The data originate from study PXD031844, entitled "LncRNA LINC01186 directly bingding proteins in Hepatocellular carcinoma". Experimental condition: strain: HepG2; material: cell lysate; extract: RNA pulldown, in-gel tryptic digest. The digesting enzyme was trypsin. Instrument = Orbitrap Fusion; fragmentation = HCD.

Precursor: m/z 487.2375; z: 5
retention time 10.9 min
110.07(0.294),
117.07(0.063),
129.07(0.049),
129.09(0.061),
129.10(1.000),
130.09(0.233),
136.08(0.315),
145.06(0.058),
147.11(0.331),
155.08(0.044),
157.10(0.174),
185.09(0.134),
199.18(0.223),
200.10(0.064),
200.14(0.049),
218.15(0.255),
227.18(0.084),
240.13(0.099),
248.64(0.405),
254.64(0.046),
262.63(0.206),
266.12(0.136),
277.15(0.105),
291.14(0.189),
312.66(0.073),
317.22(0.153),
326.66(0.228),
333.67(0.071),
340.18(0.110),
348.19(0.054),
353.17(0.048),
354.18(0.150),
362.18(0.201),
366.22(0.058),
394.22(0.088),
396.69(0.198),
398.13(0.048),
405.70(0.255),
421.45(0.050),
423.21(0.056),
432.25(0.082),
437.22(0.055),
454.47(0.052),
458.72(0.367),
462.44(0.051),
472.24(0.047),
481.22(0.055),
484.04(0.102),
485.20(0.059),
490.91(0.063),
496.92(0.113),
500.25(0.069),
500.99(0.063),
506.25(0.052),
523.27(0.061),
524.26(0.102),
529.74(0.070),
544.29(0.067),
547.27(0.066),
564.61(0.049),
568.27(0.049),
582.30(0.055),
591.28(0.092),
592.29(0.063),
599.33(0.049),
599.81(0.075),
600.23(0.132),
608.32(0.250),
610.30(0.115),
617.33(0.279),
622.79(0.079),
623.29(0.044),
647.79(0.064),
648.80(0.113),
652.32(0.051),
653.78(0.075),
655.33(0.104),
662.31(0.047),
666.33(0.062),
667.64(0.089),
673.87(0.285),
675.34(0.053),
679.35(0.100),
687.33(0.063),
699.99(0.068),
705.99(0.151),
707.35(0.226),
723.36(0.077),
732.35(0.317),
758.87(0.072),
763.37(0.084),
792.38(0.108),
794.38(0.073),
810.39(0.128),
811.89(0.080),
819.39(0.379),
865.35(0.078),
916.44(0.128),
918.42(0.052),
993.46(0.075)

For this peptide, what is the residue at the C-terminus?
Lysine [K].

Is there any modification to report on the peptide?
No modifications to list.

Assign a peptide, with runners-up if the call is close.
  GSKGGHGAASPSEKGAHPSGGADDVAK - very high, 99%

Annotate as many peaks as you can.
110.07 -> imm. H; 117.07 -> a2; 129.07 -> internal GA; 129.10 -> y1-18; 130.09 -> y1-17; 145.06 -> b2; 147.11 -> y1; 157.10 -> internal SP-28; 185.09 -> internal SP; 200.10 -> internal GAA; 200.14 -> y2-18; 218.15 -> y2; 262.63 -> b6^2; 266.12 -> internal HGA; 291.14 -> b7^2; 317.22 -> y3; 326.66 -> b8^2; 353.17 -> b9-18^2; 362.18 -> b9^2; 394.22 -> internal KGAH; 396.69 -> b10-18^2; 405.70 -> b10^2; 432.25 -> y4; 437.22 -> y14^3; 458.72 -> y10^2; 485.20 -> internal PSGGAD; 506.25 -> b17^3; 524.26 -> b6; 547.27 -> y5; 591.28 -> y13^2; 652.32 -> b8; 655.33 -> y14^2; 667.64 -> b23^3; 675.34 -> y7; 705.99 -> b24^3; 723.36 -> b9; 732.35 -> y8; 758.87 -> b17^2; 763.37 -> y16^2; 792.38 -> y26^3; 810.39 -> b10; 811.89 -> y17^2; 819.39 -> y9; 916.44 -> y10